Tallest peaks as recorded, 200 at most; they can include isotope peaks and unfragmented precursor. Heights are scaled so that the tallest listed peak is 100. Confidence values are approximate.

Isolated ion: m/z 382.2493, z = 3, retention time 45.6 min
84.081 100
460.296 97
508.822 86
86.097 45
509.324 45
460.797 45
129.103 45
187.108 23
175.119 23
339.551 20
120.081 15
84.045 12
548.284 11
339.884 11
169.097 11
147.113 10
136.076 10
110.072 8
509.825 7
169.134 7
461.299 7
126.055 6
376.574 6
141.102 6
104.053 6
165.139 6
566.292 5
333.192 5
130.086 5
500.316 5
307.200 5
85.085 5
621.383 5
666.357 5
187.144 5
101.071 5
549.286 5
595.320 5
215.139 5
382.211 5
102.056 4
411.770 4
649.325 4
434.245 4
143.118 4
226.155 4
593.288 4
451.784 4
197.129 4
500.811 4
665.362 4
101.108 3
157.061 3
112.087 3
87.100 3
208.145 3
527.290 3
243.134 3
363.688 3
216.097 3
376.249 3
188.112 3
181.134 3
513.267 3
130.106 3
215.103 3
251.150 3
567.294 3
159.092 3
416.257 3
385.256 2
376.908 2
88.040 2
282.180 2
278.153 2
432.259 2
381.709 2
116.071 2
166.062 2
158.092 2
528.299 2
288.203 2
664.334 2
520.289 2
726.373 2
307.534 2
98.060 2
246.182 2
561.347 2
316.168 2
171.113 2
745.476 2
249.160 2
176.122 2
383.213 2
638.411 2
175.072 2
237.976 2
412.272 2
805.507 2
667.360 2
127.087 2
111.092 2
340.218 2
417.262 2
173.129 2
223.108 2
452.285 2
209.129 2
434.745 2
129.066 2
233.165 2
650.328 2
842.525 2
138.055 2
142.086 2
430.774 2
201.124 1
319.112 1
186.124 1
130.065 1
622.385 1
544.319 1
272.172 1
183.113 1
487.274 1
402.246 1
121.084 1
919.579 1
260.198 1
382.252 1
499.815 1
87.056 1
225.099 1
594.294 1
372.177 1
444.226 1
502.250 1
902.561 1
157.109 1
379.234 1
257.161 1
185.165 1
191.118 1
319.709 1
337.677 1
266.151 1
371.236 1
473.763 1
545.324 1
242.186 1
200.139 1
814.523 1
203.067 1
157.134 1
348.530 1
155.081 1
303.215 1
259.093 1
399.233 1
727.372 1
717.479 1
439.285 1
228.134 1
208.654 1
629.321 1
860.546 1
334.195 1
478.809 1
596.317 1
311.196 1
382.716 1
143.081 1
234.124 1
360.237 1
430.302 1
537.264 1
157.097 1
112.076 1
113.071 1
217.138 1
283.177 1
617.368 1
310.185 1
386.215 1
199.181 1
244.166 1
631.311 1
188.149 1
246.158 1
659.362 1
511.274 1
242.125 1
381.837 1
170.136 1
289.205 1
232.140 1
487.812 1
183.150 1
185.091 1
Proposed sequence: KPPALPRPIR (confident)
Mods: none | Calculated monoisotopic mass: 1143.7240 Da | Mass error: +1.8 ppm | Neutral mass: 1143.726 Da | Order not shown by the fragments: P6-R7
Labelled peaks: 84.081 = imm. K-17, 85.085 = imm. K-17+i, 86.097 = imm. L/I, 87.100 = imm. L/I+i, 101.108 = a1, 112.087 = imm. R-17, 157.109 = y1-18, 158.092 = y1-17, 175.119 = y1, 176.122 = y1+i, 208.145 = b2-18, 209.129 = b2-17, 226.155 = b2, 266.151 = int PPA, 282.180 = int PAL, 288.203 = y2, 289.205 = y2+i, 307.200 = y8(3+), 307.534 = y8(3+)+i, 311.196 = y5-17(2+), 319.709 = y5(2+), 339.551 = y9(3+), 339.884 = y9(3+)+i, 340.218 = y9(3+)+2i, 376.249 = y6(2+), 376.574 = precursor-17(3+), 376.908 = precursor-17(3+)+i, 379.234 = int PPAL, 385.256 = y3, 411.770 = y7(2+), 412.272 = y7(2+)+i, 451.784 = y8-17(2+), 452.285 = y8-17(2+)+i, 460.296 = y8(2+), 460.797 = y8(2+)+i, 461.299 = y8(2+)+2i, 508.822 = y9(2+), 509.324 = y9(2+)+i, 509.825 = y9(2+)+2i, 621.383 = y5-17, 622.385 = y5-17+i, 638.411 = y5, 805.507 = y7-17, 902.561 = y8-17, 919.579 = y8

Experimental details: The study covers Homo sapiens and Mus musculus. Cleaved with trypsin. Mass spectrometer: Q Exactive.